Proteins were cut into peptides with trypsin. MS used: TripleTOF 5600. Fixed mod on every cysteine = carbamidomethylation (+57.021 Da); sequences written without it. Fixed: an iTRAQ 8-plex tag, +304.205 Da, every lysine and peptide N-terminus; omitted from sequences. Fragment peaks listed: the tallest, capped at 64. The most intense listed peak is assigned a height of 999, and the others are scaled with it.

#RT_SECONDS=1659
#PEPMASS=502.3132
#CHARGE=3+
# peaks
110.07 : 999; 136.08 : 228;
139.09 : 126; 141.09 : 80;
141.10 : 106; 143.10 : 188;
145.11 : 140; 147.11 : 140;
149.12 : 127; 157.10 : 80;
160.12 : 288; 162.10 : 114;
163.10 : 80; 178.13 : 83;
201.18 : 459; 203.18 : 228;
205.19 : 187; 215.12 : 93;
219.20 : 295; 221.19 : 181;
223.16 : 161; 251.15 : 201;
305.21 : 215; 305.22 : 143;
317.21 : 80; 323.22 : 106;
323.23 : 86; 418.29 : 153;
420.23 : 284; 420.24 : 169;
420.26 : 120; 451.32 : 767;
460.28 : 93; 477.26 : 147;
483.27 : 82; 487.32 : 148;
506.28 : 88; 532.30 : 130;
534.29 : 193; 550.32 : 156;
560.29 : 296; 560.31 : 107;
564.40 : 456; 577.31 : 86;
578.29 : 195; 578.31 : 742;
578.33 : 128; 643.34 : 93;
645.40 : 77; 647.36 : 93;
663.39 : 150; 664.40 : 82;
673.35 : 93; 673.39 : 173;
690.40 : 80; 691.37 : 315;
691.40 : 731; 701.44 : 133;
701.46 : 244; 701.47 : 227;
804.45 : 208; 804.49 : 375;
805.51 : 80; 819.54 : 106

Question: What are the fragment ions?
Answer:
451.32  y1
564.40  y2
701.46  y3
420.24  b1
477.26  b2
578.31  b3
691.40  b4
804.49  b5
560.29  b3-H2O
673.39  b4-H2O
550.32  a3
223.16  internal IH-CO
251.15  internal IH
110.07  H immonium

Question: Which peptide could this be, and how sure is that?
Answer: DGTIIHLK, 99%

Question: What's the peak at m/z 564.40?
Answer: m/z 564.40 is identified as y2, representing the last 2 residues (LK), charge 1+.

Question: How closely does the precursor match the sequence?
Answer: Theoretical m/z = 502.3151, thus error = -3.8 ppm.

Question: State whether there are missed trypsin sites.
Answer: Zero missed sites.